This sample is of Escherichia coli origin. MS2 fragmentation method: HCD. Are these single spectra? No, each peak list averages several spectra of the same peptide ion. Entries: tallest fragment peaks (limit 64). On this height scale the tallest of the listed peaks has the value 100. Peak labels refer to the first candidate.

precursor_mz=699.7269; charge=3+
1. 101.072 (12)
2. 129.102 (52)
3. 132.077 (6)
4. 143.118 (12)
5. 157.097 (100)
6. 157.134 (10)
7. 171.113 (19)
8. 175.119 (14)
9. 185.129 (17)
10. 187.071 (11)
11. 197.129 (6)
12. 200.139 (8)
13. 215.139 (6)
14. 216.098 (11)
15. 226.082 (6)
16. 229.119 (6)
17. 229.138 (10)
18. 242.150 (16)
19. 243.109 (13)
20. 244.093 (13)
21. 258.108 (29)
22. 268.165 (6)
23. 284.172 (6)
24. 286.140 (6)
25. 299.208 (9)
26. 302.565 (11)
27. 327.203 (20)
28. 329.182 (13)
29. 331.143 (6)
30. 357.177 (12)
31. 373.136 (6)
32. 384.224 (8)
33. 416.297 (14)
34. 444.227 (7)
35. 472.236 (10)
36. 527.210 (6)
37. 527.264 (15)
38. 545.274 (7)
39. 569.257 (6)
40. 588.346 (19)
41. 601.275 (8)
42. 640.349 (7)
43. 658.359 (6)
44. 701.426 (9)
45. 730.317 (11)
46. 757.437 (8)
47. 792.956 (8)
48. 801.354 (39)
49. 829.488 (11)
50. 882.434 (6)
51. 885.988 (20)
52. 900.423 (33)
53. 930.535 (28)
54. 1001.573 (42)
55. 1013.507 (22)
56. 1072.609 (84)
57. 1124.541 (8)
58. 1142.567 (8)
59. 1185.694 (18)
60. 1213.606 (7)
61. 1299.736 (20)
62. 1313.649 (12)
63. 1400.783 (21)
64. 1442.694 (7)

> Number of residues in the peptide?
Residues: 20.

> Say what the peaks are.
  101.072 Imm-Q
  129.102 a(1)
  143.118 int. AV-28
  157.097 b(1)
  157.134 int. AL-28
  171.113 int. AV
  175.119 y(1)
  185.129 int. AL
  187.071 int. GE
  197.129 int. LT-18
  200.139 a(2)
  215.139 int. LT
  216.098 int. TN
  229.119 int. DI
  242.150 int. QI
  258.108 int. GEA
  286.140 int. VGE
  299.208 a(3)
  327.203 b(3)
  329.182 int. LTN
  357.177 int. AVGE
  384.224 b(4)
  416.297 y(3)
  588.346 y(5)
  701.426 y(6)
  757.437 y(14)^2+
  792.956 y(15)^2+
  829.488 y(7)
  885.988 y(17)^2+
  930.535 y(8)
  1001.573 y(9)
  1072.609 y(10)
  1185.694 y(11)
  1299.736 y(12)
  1400.783 y(13)

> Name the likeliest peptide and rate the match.
(+43.01)-LAVGEALTNIAATQIGDIKR
Probability: 99%

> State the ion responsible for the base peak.
Identity of m/z 157.097: b(1) - the first residue (L), charge 1+.

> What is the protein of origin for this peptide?
Phosphoribosylformylglycinamidine synthase (purL, P15254), residues 714 to 733.

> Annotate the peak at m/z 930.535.
Peak m/z 930.535 -> y(8): the last 8 residues (TQIGDIKR), charge 1+.